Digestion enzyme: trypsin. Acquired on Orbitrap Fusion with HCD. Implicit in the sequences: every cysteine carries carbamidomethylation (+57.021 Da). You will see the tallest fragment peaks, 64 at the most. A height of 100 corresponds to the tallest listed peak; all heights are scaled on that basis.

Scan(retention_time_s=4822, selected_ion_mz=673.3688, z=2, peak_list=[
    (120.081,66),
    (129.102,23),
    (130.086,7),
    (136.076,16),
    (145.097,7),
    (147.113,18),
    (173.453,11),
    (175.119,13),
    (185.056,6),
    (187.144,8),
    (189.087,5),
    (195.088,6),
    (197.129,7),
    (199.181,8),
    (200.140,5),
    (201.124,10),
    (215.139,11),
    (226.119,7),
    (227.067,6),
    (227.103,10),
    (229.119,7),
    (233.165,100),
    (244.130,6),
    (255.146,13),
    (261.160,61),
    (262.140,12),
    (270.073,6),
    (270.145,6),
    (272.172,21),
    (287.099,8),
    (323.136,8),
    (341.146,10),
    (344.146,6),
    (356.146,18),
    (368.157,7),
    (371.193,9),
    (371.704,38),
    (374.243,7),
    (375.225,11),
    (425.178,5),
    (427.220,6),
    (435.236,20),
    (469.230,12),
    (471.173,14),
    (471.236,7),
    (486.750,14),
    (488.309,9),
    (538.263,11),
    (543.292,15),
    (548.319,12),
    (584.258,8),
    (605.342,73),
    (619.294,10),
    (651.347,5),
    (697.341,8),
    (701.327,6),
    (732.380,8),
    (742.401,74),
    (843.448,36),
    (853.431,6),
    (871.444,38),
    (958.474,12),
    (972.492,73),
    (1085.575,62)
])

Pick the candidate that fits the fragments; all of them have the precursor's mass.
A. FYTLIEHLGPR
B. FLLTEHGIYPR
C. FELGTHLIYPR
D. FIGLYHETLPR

Best fit: B

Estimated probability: 99%
Explained peaks:
imm. F 120.081
imm. Y 136.076
y1 175.119
internal LT-CO 187.144
internal HG 195.088
internal LT-H2O 197.129
internal LT 215.139
a2 233.165
y2-NH3 255.146
b2 261.160
y2 272.172
internal TEH 368.157
y6 2+ 371.704
b3 374.243
internal TEHG 425.178
y7-H2O 2+ 427.220
y3 435.236
internal HGIY 471.236
y8 2+ 486.750
y9 2+ 543.292
y4 548.319
y5 605.342
y6 742.401
y7-H2O 853.431
y7 871.444
y8 972.492
y9 1085.575